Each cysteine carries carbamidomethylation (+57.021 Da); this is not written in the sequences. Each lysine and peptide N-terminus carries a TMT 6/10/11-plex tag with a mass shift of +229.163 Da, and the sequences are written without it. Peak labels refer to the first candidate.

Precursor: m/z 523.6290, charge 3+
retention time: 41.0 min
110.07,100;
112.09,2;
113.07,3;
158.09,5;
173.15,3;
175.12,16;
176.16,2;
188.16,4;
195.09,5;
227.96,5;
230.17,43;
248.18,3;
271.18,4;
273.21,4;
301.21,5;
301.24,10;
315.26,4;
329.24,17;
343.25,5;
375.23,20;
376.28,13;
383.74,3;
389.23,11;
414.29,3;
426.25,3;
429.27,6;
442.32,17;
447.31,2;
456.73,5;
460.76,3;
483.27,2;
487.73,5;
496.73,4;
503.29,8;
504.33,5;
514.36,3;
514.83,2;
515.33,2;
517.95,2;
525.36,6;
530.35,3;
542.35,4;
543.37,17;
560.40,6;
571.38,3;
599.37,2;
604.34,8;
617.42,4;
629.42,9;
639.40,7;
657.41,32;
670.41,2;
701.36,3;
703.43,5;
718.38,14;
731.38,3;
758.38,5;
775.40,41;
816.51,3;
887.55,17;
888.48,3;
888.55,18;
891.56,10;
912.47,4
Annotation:
- y1 +R, 175.12
- y4 +TNL, 503.29
- y5 +T, 604.34
- y6 +N, 718.38
- y7 +G, 775.40
- y8 +H, 912.47
- y8 2+, 456.73
- b1 +V, 329.24
- b2 +L, 442.32
- b3 +T, 543.37
- b4 +N, 657.41
- b6 2+ +HG, 426.25
- b7 2+ +N, 483.27
- y1-NH3, 158.09
- y2-NH3, 271.18
- y6-NH3, 701.36
- y7-NH3, 758.38
- b3-H2O, 525.36
- b4-H2O, 639.40
- b5-NH3 2+, 389.23
- a1, 301.24
- a4, 629.42
- parent-NH3 3+, 517.95
- HG internal, 195.09
- immonium H, 110.07
- immonium R-NH3, 112.09
- intact tag, 230.17
Putative peptide: VLTNHGNTTNLR, confident, 99%
Modifications: only the fixed ones; Molecular formula: C63[13C]4H114N21[15N]O21; Calculated mass: 1567.8633 Da; Matched intensity: 67%; Bonds covered: 9 of 11; Protein match: DREF transcription factor (Dref, O96083); Protein positions: 65-76; Measured neutral mass: 1567.865 Da; Order taken from the database: T9-L11

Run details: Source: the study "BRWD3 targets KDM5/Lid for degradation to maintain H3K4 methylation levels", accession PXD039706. Sample species: Drosophila melanogaster. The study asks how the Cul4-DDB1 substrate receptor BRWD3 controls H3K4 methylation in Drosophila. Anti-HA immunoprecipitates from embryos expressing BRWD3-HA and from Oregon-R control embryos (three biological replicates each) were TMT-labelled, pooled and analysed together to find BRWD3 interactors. Experimental condition: material: embryos; time: 18-24 h after egg laying; extract: anti-HA immunoprecipitation; mixed conditions: BRWD3-HA IP and Oregon-R control IP, 3 replicates each. Peptides were produced with trypsin as the protease. Instrument used: Orbitrap Fusion. Fragmentation used: HCD.